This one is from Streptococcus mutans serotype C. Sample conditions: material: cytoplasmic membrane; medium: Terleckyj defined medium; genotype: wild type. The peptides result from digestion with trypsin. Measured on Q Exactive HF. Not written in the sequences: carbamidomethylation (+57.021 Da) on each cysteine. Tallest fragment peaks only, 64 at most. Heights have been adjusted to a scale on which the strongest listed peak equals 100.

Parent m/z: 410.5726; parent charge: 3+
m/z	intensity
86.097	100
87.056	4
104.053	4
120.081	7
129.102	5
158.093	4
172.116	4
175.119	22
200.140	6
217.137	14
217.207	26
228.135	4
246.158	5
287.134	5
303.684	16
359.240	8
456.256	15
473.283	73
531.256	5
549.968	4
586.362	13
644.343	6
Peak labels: 86.097 [imm L/I]; 473.283 [y4]; 175.119 [y1]; 456.256 [y4-NH3]; 217.137 [a2]; 586.362 [y5]; 359.240 [y3]; 644.343 [b6]; 200.140 [NL-CO internal]; 246.158 [y2]; 287.134 [TAN internal]; 531.256 [b5]; 104.053 [imm M]; 87.056 [imm N]; 158.093 [y1-NH3]; 228.135 [NL internal]
Putative peptide: MLTANLLNLAR
Est. probability: 99%
Mods: none
Molecular formula: C53H96N16O15S
Explained intensity: 82%
Cleavages seen: 6 of 10
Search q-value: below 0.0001
From protein: histidine kinase (IGS65_002630, A0AAX1K4U5)
Order not shown by the fragments: M1-N5